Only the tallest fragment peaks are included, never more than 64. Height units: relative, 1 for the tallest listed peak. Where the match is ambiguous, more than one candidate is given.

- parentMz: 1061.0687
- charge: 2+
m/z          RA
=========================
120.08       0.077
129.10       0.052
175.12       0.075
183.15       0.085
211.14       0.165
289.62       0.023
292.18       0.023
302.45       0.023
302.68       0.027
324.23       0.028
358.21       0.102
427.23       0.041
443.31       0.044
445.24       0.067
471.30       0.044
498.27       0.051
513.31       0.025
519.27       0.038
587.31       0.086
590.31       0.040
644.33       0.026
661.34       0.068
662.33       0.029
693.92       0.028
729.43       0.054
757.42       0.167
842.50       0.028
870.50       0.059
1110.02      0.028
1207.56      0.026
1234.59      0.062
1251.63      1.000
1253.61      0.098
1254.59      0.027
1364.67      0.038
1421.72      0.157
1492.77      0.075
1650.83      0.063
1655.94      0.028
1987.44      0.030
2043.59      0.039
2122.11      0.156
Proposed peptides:
1. IPLFSAAGLPHNEIAAQICR: very high
PTMs: none
Monoisotopic mass: 2120.1201 Da
Explained intensity: 75%
Backbone bonds with an ion: 11 of 19
Observed mass: 2120.123 Da
Residues the ladder does not order: I1-P2, S5-A6, P10-I14, Q17-C19
Peak annotations: 120.08 -> imm(F), 175.12 -> y1, 183.15 -> a2, 211.14 -> b2, 324.23 -> b3, 358.21 -> PLF internal, 445.24 -> PLFS internal, 471.30 -> b4, 519.27 -> y4, 587.31 -> PLFSAA internal, 590.31 -> y5, 661.34 -> y6, 662.33 -> PHNEIA internal, 729.43 -> a8, 757.42 -> b8, 870.50 -> b9, 1234.59 -> y11-NH3, 1251.63 -> y11, 1421.72 -> y13, 1492.77 -> y14, 1650.83 -> y16

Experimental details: The origin of the sample is Brachypodium distachyon. Sample details: material: leaf; health: healthy; extract: co-immunoprecipitation eluate, in-gel trypsin digest. The peptides come from proteins digested with trypsin. Acquisition instrument: Q Exactive HF. Fragment m/z values are singly charged equivalents where a charge could be assigned, and as recorded otherwise.